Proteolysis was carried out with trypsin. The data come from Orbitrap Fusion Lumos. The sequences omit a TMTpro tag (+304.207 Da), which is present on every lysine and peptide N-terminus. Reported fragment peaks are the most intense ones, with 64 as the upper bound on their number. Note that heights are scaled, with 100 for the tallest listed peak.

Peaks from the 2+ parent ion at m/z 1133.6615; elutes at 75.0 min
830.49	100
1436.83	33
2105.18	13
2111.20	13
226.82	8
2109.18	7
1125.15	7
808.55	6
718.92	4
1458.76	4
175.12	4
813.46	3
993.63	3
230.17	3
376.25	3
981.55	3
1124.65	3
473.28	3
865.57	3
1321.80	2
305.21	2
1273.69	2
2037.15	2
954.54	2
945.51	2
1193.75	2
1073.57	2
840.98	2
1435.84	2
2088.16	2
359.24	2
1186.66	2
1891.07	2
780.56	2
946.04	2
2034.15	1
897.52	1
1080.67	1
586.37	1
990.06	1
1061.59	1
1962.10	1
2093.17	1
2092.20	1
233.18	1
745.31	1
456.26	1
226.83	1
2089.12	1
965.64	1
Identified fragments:
- y1, 175.12
- whole tag, 305.21
- y3, 359.24
- b1, 376.25
- y4-NH3, 456.26
- y4, 473.28
- y5, 586.37
- b8^2+, 718.92
- a2, 780.56
- b2, 808.55
- y7-NH3, 813.46
- y7, 830.49
- b10^2+, 840.98
- b3, 865.57
- b11^2+, 897.52
- y8, 945.51
- y14^2+, 946.04
- b12^2+, 954.54
- a4, 965.64
- b13-NH3^2+, 981.55
- b13^2+, 990.06
- b4, 993.63
- y9, 1073.57
- b5, 1080.67
- precursor-H2O^2+, 1124.65
- precursor-NH3^2+, 1125.15
- y10, 1186.66
- b6, 1193.75
- y11, 1273.69
- b7, 1321.80
- b8, 1436.83
- y13, 1458.76
- y14, 1891.07
- b13-NH3, 1962.10
- b14, 2092.20
Assignment: AKGQSLQDPFLNALR
Estimated probability: 99%
Next best: none close
Calculated mass: 2265.3090 Da | Precursor mass error: -0.3 ppm | Share of listed intensity explained: 78% | Bonds covered: 13 of 14 | Observed mass: 2265.308 Da | Order not fixed by the main ion series: P9-F10